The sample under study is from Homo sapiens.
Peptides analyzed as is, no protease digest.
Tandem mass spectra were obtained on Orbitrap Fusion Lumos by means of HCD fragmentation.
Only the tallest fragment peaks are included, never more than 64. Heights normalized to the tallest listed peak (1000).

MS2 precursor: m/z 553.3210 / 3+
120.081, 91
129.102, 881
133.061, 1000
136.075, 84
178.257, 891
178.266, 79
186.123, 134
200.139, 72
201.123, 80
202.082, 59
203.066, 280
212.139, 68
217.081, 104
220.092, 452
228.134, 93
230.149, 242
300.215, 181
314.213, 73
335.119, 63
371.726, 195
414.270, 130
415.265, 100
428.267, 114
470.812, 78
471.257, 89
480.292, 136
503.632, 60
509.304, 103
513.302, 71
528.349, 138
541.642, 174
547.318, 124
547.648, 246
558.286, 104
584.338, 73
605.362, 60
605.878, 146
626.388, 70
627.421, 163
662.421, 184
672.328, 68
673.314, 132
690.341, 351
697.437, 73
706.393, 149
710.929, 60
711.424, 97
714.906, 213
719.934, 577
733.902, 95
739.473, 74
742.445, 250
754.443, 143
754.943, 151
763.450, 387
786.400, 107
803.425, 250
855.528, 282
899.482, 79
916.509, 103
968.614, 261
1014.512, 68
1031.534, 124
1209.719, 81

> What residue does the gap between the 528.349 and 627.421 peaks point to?
The observed gap, 99.072, agrees with the residue mass of valine (V), 99.068.

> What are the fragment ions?
133.061  y1
220.092  y2
335.119  y3
690.341  y6
803.425  y7
916.509  y8
1031.534  y9
714.906  y13^2+
230.149  b2
415.265  b4
528.349  b5
627.421  b6
314.213  b6^2+
742.445  b7
371.726  b7^2+
855.528  b8
428.267  b8^2+
968.614  b9
605.878  b11^2+
662.421  b12^2+
719.934  b13^2+
763.450  b14^2+
202.082  y2-H2O
203.066  y2-NH3
672.328  y6-H2O
673.314  y6-NH3
786.400  y7-NH3
899.482  y8-NH3
1014.512  y9-NH3
706.393  y13-NH3^2+
212.139  b2-H2O
710.929  b13-H2O^2+
711.424  b13-NH3^2+
754.443  b14-H2O^2+
754.943  b14-NH3^2+
547.318  parent-H2O^3+
547.648  parent-NH3^3+
186.123  KG internal
200.139  NL-CO internal
228.134  NL internal
471.257  KNLD internal

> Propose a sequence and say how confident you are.
#1 TKGKIVDLLKNLDSN [0.99]

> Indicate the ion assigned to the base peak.
The ion y1 gives the peak at m/z 133.061; it corresponds to the last residue (N), charge 1+.